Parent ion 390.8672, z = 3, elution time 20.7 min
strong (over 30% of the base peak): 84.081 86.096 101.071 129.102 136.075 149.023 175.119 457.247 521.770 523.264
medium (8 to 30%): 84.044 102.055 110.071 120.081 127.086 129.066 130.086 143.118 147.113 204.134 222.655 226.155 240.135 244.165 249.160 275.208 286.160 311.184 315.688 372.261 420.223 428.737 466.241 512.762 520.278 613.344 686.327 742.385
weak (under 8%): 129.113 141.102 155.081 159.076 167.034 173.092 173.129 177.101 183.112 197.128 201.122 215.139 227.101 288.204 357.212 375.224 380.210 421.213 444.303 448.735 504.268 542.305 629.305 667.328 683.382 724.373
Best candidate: GAEGPEADRLR 99%
Elemental formula: C47H79N17O18
Calculated monoisotopic mass: 1169.5789 Da
Precursor error: +0.7 ppm
Explained intensity: 42%
Cleavages seen: 8 of 10
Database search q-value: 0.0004
Fragment ions: 175.119 (y1) | 288.204 (y2) | 444.303 (y3) | 222.655 (y3^2+) | 315.688 (y5^2+) | 380.210 (y6^2+) | 428.737 (y7^2+) | 457.247 (y8^2+) | 521.770 (y9^2+) | 129.066 (b2) | 542.305 (y4-NH3) | 613.344 (y5-NH3) | 742.385 (y6-NH3) | 420.223 (y7-NH3^2+) | 448.735 (y8-NH3^2+) | 512.762 (y9-H2O^2+) | 101.071 (a2) | 84.044 (imm E-H2O) | 86.096 (imm L/I) | 102.055 (imm E) | 129.113 (imm R)

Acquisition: Sample species: Mus musculus. The enzyme used for digestion was trypsin. The instrument in this experiment was Orbitrap Eclipse; ions were fragmented by HCD.